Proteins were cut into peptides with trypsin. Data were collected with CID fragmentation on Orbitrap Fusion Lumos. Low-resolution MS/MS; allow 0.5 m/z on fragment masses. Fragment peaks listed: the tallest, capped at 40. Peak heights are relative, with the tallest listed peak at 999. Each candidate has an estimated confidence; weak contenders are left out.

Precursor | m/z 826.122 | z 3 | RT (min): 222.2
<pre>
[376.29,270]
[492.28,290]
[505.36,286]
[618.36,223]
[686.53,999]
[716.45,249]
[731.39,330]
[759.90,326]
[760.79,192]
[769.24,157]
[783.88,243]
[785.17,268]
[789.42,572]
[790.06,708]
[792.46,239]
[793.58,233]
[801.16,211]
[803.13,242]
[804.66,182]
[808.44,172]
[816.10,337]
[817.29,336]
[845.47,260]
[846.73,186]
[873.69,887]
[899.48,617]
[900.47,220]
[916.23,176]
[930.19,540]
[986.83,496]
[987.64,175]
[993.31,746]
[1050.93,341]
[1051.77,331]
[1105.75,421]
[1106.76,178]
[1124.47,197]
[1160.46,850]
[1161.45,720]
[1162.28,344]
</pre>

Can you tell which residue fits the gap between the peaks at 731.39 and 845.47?
The separation is 114.08, consistent with asparagine (N) at residue mass 114.04.

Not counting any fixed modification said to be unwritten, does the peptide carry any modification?
Yes. Mods: a TMT 6/10/11-plex tag on the N-terminus, a TMT 6/10/11-plex tag on K6 and a TMT 6/10/11-plex tag on K14.

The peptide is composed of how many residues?
Its length is 14 residues.

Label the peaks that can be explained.
376.29 is y1 | 505.36 is y2 | 618.36 is y3 | 731.39 is y4 | 845.47 is y5 | 1105.75 is y7 | 789.42 is y9++ | 993.31 is y12++ | 492.28 is b2 | 899.48 is b5 | 686.53 is b7++ | 759.90 is b8++ | 873.69 is b10++ | 930.19 is b11++ | 986.83 is b12++ | 1050.93 is y13++ or b13++ | 900.47 is b5 isotope | 1106.76 is y7 isotope

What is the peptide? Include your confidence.
(tmt)-FDYEDK(tmt)DFLNLIEK(tmt) 99%

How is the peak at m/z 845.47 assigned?
The peak at m/z 845.47 is assigned to y5, which represents the last 5 residues (NLIEK), charge 1+.

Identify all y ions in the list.
y1, y2, y3, y4, y5, y7, y9 and y12.

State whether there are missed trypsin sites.
Yes: after K6 (1 in all).

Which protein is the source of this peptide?
Cytochrome P450 2C13, male-specific (Cyp2c13, P20814), residues 187 to 200.